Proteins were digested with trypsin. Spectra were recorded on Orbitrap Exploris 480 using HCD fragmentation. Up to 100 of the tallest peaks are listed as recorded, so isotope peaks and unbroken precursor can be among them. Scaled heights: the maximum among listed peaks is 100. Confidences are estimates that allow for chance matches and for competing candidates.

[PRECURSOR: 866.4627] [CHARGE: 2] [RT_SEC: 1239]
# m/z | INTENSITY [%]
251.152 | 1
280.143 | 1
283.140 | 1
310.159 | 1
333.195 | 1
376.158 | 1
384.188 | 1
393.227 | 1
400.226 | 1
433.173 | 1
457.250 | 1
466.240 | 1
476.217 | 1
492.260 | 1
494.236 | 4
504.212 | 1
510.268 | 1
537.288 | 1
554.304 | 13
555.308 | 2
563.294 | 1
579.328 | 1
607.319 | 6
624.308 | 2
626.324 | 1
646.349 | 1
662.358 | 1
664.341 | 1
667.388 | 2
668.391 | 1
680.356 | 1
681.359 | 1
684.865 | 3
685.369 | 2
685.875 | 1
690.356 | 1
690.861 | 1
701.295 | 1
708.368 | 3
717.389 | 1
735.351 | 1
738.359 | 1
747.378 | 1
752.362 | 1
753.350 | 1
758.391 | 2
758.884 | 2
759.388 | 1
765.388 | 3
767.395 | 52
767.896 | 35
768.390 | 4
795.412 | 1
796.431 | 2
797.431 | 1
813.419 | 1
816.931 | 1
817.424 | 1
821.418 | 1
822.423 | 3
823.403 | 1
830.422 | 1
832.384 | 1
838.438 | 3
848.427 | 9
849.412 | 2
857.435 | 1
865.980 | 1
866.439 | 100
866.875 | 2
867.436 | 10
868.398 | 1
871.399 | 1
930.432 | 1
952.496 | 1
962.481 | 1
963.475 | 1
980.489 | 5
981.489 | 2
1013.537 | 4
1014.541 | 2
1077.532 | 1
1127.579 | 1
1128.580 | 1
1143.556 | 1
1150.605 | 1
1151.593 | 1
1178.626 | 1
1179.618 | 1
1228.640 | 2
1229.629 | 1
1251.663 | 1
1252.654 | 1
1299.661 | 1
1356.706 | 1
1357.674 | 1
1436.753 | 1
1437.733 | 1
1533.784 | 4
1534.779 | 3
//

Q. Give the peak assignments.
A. {"400.226": "y3 +PQR", "457.250": "y4 +G", "554.304": "y5 +P", "667.388": "y6 +I", "796.431": "y7 +E", "1150.605": "y8 +K(+226.08)", "1251.663": "y9 +T", "626.324": "y9++", "690.356": "y10++ +Q", "1533.784": "y12 +PG", "767.395": "y12++", "816.931": "y13++ +V", "1178.626": "b9", "681.359": "y10-H2O++", "758.391": "y12-H2O++", "283.140": "PGQ internal", "384.188": "PGQT internal", "738.359": "PGQTK(+226.08) internal", "555.308": "y5 isotope", "668.391": "y6 isotope", "690.861": "y10++ isotope", "767.896": "y12++ isotope", "797.431": "y7 isotope", "1534.779": "y12 isotope"}

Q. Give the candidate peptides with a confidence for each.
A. VVPGQTK(+226.08)EIPGPQR
Confidence: high

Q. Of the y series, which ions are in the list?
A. y3, y4, y5, y6, y7, y8, y9, y10, y12 and y13.